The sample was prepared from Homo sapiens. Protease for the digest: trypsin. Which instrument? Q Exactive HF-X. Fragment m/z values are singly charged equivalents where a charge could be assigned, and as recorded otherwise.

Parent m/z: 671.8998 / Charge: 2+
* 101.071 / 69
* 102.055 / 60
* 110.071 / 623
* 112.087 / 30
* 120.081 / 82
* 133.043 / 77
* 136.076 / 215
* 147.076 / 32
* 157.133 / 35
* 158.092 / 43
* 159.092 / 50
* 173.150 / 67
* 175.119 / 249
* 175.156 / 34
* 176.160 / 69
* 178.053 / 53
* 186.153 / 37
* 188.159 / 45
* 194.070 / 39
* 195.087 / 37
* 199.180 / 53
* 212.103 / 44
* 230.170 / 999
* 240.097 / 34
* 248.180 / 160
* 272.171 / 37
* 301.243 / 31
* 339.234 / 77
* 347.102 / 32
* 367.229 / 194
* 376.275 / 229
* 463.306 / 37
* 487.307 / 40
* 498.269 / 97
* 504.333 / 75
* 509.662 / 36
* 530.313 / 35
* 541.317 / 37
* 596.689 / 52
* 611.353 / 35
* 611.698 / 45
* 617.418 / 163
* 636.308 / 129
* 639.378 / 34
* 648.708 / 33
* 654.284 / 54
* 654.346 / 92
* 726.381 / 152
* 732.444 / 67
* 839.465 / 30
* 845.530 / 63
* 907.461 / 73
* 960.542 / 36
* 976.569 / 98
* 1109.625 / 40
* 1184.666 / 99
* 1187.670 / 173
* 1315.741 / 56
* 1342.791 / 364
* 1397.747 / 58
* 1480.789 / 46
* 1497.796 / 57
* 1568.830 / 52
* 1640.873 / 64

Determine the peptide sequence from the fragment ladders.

Since the precursor at m/z 671.8998 has charge 2+, its neutral mass is 1341.785 Da.

y fragments, read from the C-terminus, starting with one water and one proton (19.018):
y1 376.275: +357.257 = K(+229.16)
y2 504.333: +128.058 = Q
y3 617.418: +113.085 = L/I
y4 732.444: +115.026 = D
y5 845.530: +113.086 = L/I
y6 976.569: +131.039 = M
Last y ion to MH+: 366.22 = H with the terminal +229.16

b-ion series, N-terminus onward, starting at 1.007 (a proton):
b1 367.229: +366.222 = H with the terminal +229.16
b2 498.269: +131.040 = M
b3 611.353: +113.084 = L/I
b4 726.381: +115.028 = D
b5 839.465: +113.084 = L/I
Gap from the last b ion to MH+ - H2O: 485.32 = a gap consistent with K(+229.16) + Q

(tmt)-HMLDLQK(tmt), calculated mass 1341.784 Da, is the peptide that was matched. The ladders do not distinguish L from I.

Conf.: high
Interpreted peaks: 101.071 = Q immonium, 110.071 = H immonium, 230.170 = whole tag, 339.234 = a1, 367.229 = b1, 376.275 = y1, 487.307 = y2-NH3, 498.269 = b2, 504.333 = y2, 611.353 = b3, 617.418 = y3, 726.381 = b4, 732.444 = y4, 839.465 = b5, 845.530 = y5, 976.569 = y6, 1342.791 = p